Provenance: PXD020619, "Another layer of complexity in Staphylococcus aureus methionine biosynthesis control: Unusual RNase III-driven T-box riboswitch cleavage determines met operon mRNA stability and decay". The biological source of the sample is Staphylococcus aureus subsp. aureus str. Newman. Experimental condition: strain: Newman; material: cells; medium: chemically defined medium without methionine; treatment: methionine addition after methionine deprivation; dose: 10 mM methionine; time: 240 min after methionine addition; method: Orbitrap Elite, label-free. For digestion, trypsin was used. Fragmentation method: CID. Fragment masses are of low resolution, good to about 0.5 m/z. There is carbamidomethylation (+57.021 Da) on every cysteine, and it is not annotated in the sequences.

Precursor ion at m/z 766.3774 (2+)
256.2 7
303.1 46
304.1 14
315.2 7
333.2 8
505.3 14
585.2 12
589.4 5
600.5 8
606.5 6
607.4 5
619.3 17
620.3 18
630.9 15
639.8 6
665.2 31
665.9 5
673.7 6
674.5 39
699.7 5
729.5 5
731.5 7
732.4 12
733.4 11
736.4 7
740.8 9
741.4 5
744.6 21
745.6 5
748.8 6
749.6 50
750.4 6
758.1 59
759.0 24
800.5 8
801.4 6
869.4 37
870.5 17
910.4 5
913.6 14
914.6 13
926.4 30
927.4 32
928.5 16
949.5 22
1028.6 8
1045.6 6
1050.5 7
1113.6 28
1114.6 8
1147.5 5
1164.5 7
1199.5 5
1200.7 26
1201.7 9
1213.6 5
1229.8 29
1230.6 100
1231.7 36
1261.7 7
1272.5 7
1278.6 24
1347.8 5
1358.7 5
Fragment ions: y2 (303.1) | y4 (505.3) | y5 (619.3) | y6 (732.4) | y7 (869.4) | y8 (926.4) | y10 (1199.5) | y10^2 (600.5) | b3 (333.2) | b5 (606.5) | b7 (800.5) | b8 (913.6) | b11 (1229.8) | b3-H2O (315.2) | b5-NH3 (589.4) | y7+i (870.5)
ID: GKFSWGHINSDQR [0.99]
Mass error: +4.9 ppm; Intensity explained: 26%; Cleavages seen: 7 of 12; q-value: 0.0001; Observed mass: 1530.740 Da